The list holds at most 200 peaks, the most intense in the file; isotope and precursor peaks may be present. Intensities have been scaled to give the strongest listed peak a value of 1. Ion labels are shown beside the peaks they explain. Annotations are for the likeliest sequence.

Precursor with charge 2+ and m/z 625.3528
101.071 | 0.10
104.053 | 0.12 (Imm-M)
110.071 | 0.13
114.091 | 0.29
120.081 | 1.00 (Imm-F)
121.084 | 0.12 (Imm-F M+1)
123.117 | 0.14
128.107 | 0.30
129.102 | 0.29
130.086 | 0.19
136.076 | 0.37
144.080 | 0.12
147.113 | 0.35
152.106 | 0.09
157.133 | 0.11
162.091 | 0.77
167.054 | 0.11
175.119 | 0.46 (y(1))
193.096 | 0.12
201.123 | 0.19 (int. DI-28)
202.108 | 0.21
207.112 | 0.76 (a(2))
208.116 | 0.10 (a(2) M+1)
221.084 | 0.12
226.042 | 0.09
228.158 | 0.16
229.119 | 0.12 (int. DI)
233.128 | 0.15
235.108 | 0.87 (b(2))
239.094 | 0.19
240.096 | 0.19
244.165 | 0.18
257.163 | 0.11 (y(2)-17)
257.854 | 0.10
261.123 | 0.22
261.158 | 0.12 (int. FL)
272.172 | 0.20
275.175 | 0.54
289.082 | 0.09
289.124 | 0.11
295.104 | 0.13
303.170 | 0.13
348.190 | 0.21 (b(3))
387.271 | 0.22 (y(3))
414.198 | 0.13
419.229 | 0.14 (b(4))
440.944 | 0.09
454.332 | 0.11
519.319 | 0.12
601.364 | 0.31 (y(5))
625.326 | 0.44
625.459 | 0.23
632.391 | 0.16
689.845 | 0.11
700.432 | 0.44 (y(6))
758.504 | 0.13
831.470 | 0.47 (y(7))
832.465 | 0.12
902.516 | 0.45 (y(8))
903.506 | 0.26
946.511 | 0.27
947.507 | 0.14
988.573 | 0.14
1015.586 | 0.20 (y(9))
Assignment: SFLAMVVDIVR
Estimated confidence: 0.99
Runners-up: nothing close
Theoretical neutral mass: 1248.6900 Da
Mass error: +0.8 ppm
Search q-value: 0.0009
Organism: Mus musculus
Measured neutral mass: 1248.691 Da
Residues whose order the peaks leave open: S1-F2, V7-D8, I9-V10

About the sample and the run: The sample derives from Mus musculus. Conditions of this sample: strain: C57BL/6; material: jejunum enterocytes. The proteins had been digested by trypsin. These are HCD spectra.